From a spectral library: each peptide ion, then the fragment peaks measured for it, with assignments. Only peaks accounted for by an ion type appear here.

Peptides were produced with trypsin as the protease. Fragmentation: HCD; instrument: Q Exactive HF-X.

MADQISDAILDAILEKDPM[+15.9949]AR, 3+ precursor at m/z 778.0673
pk 101.073 10 immonium Q
pk 104.055 39 immonium M
pk 173.131 22 internal IS-CO
pk 175.092 59 a2
pk 175.121 7 y1
pk 187.074 8 internal AD
pk 201.126 15 internal IS
pk 203.088 54 b2
pk 244.096 46 internal DQ
pk 274.107 16 internal SDA
pk 300.158 8 internal DAI
pk 315.134 23 internal ADQ
pk 318.116 30 b3
pk 357.183 11 internal DQI
pk 387.195 15 internal ISDA
pk 418.179 8 a4
pk 426.253 23 y4-CH4SO
pk 428.222 7 internal ADQI
pk 446.176 47 b4
pk 490.251 98 y4
pk 531.266 14 a5
pk 559.258 16 b5
pk 580.318 8 y10++
pk 605.279 17 y5
pk 637.834 7 y11++
pk 694.377 16 y12++
pk 733.378 17 y6
pk 750.917 14 y13++
pk 786.440 14 y14++
pk 798.425 5 y7-CH4SO
pk 843.951 15 y15++
pk 855.468 24 y16-CH4SO++
pk 862.420 19 y7
pk 887.468 100 y16++
pk 911.504 7 y8-CH4SO
pk 912.011 9 y17-CH4SO++
pk 912.509 15 y17-CH4SO++ isotope
pk 944.014 36 y17++
pk 975.504 26 y8
pk 999.533 8 y18-NH3++
pk 1008.039 8 y18++
pk 1033.550 7 y19-CH4SO++
pk 1065.553 20 y19++
pk 1088.588 8 y9
pk 1101.083 10 y20++
pk 1159.629 11 y10
pk 1274.657 14 y11
pk 1387.742 12 y12
Assignment confidence: confident

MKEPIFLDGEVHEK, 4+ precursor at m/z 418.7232
pk 102.057 5 immonium E
pk 104.055 11 immonium M
pk 110.073 9 immonium H
pk 120.083 100 immonium F
pk 129.104 26 y1-H2O
pk 130.088 6 y1-NH3
pk 147.115 13 y1
pk 173.058 4 internal DG
pk 201.126 15 internal LD-CO
pk 229.121 14 internal LD
pk 233.168 37 internal IF-CO
pk 258.150 5 y2-H2O
pk 260.146 9 b2
pk 261.165 7 internal IF
pk 267.113 7 internal HE
pk 276.159 6 y2
pk 286.143 3 internal LDG
pk 302.102 4 internal DGE
pk 349.682 11 y6++
pk 358.519 3 y9+++
pk 366.182 4 internal EVH
pk 371.178 4 b3-H2O
pk 389.191 12 b3
pk 395.212 3 y3-H2O
pk 398.192 3 y7-H2O++
pk 407.196 18 y7++
pk 413.220 16 y3
pk 423.208 3 internal GEVH
pk 454.736 3 y8-H2O++
pk 463.739 10 y8++
pk 468.292 3 internal KEPI
pk 486.246 10 b4
pk 512.290 13 y4
pk 537.271 3 y9++
pk 571.338 3 a5
pk 599.331 9 b5
pk 641.335 4 y5
pk 698.357 23 y6
pk 746.398 3 b6
pk 795.377 4 y7-H2O
pk 813.385 39 y7
pk 926.477 6 y8
Assignment confidence: confident